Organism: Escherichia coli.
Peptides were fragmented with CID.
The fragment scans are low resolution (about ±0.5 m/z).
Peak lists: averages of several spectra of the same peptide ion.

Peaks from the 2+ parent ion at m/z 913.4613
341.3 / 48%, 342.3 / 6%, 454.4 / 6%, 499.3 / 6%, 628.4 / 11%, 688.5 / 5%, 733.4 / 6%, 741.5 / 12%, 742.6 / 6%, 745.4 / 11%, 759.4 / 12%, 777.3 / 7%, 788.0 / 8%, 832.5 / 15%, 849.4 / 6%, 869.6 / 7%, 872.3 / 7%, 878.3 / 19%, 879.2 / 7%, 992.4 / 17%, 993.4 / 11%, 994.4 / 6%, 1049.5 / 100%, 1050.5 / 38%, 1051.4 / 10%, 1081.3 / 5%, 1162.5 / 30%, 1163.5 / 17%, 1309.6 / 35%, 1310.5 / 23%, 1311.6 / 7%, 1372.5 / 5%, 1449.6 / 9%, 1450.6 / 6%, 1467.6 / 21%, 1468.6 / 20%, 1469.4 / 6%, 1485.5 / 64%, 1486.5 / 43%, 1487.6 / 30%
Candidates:
1. TASTGVFLGC(+57.02)SGYALPPK [0.99]
PTMs: carbamidomethylation on C10
Molecular formula: C82H128N20O25S
Theoretical neutral mass: 1824.9080 Da
Matched intensity: 78%
Identified fragments: 341.3 (y3), 454.4 (y4), 688.5 (y6), 745.4 (y7), 832.5 (y8), 992.4 (y9), 1049.5 (y10), 1162.5 (y11), 1309.6 (y12), 733.4 (y14²⁺), 777.3 (b8), 994.4 (b10), 1081.3 (b11), 1372.5 (b14), 1485.5 (b15), 499.3 (b6-H2O), 759.4 (b8-H2O), 1467.6 (b15-H2O), 993.4 (y9 isotope), 1050.5 (y10 isotope), 1163.5 (y11 isotope), 1310.5 (y12 isotope), 1468.6 (b15-H2O isotope), 1486.5 (b15 isotope)